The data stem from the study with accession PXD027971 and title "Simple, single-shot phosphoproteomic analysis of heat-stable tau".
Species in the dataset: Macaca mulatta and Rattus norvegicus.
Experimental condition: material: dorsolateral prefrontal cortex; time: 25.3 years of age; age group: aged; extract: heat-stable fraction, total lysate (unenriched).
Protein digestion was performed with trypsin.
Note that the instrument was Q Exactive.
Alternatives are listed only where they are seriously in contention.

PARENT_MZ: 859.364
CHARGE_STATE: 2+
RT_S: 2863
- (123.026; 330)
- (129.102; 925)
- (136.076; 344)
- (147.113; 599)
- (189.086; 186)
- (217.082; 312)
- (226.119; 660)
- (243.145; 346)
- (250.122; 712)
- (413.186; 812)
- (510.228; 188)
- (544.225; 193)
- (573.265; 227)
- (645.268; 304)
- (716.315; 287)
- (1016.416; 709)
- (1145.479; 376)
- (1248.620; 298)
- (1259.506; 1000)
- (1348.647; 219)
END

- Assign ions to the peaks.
  m/z 147.113: y1 +K
m/z 250.122: y2 +C
m/z 413.186: y3 +Y
m/z 544.225: y4 +M
m/z 645.268: y5 +T
m/z 716.315: y6 +A
m/z 1016.416: y9 +GQD
m/z 1145.479: y10 +E
m/z 1259.506: y11 +N
m/z 217.082: b2 +SE
m/z 573.265: b5 +NKN
m/z 129.102: y1-H2O
m/z 189.086: a2
m/z 243.145: NK internal
m/z 136.076: imm. Y

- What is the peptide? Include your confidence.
  - SENKNEGQDATMYCK [very strong]